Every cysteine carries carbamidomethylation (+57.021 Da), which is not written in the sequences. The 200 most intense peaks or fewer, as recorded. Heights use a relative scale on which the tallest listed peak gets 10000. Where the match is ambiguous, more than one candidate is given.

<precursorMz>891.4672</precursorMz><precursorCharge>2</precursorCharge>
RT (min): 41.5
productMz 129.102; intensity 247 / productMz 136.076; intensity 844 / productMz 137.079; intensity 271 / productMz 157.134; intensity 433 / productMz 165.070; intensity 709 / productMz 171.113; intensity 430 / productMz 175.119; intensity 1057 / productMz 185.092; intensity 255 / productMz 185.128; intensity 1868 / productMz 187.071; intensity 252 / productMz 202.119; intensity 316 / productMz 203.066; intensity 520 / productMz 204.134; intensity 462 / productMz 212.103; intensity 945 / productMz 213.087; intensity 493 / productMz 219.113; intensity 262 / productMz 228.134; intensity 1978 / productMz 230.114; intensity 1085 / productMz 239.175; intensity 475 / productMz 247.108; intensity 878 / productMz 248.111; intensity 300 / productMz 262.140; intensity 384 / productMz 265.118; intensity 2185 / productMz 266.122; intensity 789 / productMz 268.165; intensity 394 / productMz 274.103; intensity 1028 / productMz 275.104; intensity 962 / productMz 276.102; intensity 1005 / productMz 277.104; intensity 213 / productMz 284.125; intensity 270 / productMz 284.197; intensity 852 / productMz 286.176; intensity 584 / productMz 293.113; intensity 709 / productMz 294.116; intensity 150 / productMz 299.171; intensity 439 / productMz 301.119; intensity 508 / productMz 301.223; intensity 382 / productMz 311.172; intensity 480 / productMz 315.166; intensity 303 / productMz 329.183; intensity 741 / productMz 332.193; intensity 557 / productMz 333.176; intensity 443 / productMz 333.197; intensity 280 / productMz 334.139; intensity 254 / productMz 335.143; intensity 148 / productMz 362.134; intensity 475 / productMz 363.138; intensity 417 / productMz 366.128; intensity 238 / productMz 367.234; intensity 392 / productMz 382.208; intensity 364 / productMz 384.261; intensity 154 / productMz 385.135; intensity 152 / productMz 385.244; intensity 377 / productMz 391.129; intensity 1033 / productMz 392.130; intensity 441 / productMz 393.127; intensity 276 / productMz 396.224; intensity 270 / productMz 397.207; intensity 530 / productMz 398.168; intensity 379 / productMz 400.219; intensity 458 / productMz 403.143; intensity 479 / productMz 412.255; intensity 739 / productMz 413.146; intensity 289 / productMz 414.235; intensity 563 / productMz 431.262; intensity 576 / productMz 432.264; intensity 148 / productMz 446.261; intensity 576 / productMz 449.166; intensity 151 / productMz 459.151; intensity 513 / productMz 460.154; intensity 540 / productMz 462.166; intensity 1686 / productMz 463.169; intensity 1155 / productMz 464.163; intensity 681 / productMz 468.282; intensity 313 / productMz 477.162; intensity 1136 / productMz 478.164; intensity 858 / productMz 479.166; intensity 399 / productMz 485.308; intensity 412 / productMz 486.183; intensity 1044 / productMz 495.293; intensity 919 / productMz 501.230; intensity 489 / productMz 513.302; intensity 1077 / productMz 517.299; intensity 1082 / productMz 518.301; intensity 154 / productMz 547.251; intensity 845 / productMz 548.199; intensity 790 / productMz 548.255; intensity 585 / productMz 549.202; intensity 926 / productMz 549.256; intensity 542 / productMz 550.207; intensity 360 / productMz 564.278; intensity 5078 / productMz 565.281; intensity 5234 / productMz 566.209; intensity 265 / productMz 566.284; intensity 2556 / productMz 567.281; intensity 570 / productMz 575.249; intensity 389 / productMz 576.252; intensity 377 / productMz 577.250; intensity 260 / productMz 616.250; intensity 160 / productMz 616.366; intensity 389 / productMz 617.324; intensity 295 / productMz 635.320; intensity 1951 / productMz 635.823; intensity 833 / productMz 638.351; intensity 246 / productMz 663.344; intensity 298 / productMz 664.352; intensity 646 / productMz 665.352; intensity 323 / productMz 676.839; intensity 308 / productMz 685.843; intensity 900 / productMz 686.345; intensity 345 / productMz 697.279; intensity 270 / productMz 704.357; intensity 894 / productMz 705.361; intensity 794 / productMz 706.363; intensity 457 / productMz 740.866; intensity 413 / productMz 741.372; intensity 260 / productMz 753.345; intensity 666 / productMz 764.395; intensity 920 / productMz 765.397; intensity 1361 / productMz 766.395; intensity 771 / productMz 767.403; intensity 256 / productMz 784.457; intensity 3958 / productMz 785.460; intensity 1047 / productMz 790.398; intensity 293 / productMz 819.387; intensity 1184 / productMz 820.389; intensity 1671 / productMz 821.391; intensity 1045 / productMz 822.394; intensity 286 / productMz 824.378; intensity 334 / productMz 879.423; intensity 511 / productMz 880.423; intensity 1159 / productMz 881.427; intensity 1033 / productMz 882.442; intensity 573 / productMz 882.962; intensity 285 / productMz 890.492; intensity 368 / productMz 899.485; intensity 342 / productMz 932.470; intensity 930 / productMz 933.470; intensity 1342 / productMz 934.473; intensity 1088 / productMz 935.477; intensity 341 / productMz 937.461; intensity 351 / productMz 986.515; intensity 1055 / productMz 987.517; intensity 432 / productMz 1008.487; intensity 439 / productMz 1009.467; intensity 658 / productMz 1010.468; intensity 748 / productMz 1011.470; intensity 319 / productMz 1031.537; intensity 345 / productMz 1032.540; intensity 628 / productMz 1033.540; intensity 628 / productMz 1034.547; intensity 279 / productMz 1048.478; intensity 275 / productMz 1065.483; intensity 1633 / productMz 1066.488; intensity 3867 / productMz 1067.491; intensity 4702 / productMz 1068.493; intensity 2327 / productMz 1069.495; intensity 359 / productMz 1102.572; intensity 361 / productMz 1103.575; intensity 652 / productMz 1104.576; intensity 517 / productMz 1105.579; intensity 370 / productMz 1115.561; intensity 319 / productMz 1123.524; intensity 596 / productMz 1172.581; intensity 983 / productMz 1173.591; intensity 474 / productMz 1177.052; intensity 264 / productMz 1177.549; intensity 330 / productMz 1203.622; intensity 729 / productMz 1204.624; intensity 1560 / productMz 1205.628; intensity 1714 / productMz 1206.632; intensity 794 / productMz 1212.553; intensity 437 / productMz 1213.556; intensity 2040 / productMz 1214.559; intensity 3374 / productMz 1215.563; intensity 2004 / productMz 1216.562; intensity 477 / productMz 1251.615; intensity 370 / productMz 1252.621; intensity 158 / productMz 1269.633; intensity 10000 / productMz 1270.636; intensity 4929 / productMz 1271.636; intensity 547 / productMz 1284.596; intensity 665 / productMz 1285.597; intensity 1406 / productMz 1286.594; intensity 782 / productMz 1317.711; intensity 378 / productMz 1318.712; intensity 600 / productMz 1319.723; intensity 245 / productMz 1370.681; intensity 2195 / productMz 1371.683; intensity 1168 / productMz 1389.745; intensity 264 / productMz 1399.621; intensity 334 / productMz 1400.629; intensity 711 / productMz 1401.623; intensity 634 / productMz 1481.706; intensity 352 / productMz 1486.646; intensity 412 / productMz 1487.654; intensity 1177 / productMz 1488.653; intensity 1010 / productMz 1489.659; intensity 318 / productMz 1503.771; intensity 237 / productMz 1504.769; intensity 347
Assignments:
262.140 → y2
333.176 → y3
446.261 → y4
517.299 → y5
616.366 → y6
784.457 → y8
899.485 → y9
986.515 → y10
1115.561 → y11
1172.581 → y12
1269.633 → y13
635.320 → y13(2+)
1370.681 → y14
685.843 → y14(2+)
185.128 → b2
284.197 → b3
412.255 → b4
513.302 → b5
129.102 → y1-18
315.166 → y3-18
1251.615 → y13-18
676.839 → y14-18(2+)
1481.706 → y15-17
740.866 → y15-18(2+)
790.398 → y16-18(2+)
495.293 → b5-18
1503.771 → b16-17
157.134 → a2
384.261 → a4
485.308 → a5
882.962 → prec-17(2+)
268.165 → internal PAV
274.103 → internal GES
284.125 → internal PGE
299.171 → internal AVQ
311.172 → internal VQT-18
329.183 → internal VQT
400.219 → internal AVQT
486.183 → internal PGESD
518.301 → y5 iso1
635.823 → y13(2+) iso1
686.345 → y14(2+) iso1
741.372 → y15-18(2+) iso1
785.460 → y8 iso1
987.517 → y10 iso1
1173.591 → y12 iso1
1252.621 → y13-18 iso1
1270.636 → y13 iso1
1271.636 → y13 iso2
1371.683 → y14 iso1
1504.769 → b16-17 iso1
Match: LAVQTPGESDPAVALADK (prob. 0.99)
Mods: none
Chemical formula: C77H128N20O28
Calculated mass: 1780.9207 Da
Mass error: -0.5 ppm
Share of listed intensity explained: 30%
Backbone bonds with an ion: 14 of 17
From protein: N5-carboxyaminoimidazole ribonucleotide synthase (purK, P74724)
Organism: Synechocystis sp.
Precursor neutral mass: 1780.920 Da
Residues whose order the peaks leave open: L1-A2, P11-A12, D17-K18

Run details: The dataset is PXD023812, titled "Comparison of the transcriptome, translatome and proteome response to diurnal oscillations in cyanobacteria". Sample species: Synechocystis sp. PCC 6803 substr. GT-I. Conditions of this sample: strain: PCC 6803 substrain GT-I; material: cells; medium: BG-11; setting: turbidostat photobioreactor, artificial day-night light regime, 7% CO2. Digested with trypsin. Acquired on Q Exactive HF with HCD.